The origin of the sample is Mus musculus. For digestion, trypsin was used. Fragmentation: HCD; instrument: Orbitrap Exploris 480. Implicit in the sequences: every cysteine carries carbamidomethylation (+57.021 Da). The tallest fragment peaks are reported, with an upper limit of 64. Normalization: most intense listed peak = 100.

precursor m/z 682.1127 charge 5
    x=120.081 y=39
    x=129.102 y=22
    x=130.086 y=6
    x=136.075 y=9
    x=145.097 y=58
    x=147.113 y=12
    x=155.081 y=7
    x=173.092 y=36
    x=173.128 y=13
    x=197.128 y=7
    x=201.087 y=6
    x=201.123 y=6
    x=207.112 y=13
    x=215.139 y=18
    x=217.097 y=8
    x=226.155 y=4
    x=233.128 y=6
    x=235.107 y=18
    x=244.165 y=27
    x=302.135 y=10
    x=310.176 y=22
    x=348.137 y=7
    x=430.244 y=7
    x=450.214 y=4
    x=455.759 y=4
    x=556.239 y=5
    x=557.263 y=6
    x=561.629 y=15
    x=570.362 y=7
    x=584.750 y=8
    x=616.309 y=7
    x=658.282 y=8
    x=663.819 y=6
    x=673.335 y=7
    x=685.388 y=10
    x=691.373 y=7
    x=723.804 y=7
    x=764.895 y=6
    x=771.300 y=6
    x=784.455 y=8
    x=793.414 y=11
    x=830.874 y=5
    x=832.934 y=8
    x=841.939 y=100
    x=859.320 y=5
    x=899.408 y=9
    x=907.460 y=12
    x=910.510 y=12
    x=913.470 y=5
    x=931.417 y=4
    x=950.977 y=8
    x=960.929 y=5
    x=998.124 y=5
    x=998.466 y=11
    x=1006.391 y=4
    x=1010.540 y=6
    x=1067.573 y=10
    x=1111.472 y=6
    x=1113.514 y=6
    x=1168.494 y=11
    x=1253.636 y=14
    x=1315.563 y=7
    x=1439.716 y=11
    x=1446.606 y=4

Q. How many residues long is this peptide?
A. Its length is 29 residues.

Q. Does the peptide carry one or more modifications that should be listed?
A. The answer is no.

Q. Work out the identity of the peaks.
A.
* 145.10 = a2
* 120.08 = immonium F
* 173.09 = b2
* 129.10 = y1-18
* 310.18 = y2
* 147.11 = y1
* 1168.49 = y10
* 998.47 = y25(3+) M+1
* 302.14 = b3
* 136.08 = immonium Y
* 584.75 = y10(2+)
* 658.28 = y11(2+)
* 1315.56 = y11
* 155.08 = b2-18
* 723.80 = y12(2+)
* 1111.47 = y9
* 771.30 = y6
* 130.09 = y1-17
* 960.93 = y16(2+)
* 998.12 = y25(3+)
* 830.87 = y14(2+)
* 556.24 = y9(2+)
* 931.42 = y23(3+)
* 1446.61 = y12

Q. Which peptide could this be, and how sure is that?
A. TAELSLDQFHDKTPYTIMFGPDKCGEDYK
Reliability: 90%

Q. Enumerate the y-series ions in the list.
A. y1, y2, y6, y9, y10, y11, y12, y14, y16, y23 and y25.